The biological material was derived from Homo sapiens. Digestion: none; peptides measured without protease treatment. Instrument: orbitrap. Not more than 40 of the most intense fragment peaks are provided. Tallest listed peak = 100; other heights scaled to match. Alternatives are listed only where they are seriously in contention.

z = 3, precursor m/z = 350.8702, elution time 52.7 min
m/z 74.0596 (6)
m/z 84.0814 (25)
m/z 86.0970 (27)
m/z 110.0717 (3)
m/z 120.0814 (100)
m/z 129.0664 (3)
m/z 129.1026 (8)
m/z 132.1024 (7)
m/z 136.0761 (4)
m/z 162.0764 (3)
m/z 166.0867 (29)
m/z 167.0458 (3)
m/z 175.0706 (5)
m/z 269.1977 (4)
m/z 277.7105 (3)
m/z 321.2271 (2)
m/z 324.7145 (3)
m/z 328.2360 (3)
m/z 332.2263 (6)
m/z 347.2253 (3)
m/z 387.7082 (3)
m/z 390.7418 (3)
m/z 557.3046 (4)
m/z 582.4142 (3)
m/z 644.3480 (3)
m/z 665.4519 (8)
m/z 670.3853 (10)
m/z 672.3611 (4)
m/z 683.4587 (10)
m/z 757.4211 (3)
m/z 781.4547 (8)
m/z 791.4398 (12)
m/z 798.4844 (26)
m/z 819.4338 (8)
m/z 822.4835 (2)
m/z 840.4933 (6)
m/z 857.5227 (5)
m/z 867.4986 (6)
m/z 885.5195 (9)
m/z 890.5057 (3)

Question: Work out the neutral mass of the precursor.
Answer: By the relation M = (m/z − 1.00728) × 3, M is 1049.589 Da.

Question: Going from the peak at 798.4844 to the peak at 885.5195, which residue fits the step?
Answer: The two peaks differ by 87.0351; this matches serine (S), residue mass 87.0320.

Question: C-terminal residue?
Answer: Phenylalanine [F].

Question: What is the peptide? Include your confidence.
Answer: KLRALTDSF
How sure: near certain

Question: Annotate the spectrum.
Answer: 166.0867 = y1, 582.4142 = b5, 683.4587 = b6, 798.4844 = b7, 885.5195 = b8, 665.4519 = b6-H2O, 781.4547 = b7-NH3, 390.7418 = b7-H2O++, 857.5227 = a8, 74.0596 = T immonium, 84.0814 = K-NH3 immonium, 86.0970 = L/I immonium, 120.0814 = F immonium

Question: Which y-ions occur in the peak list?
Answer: y1.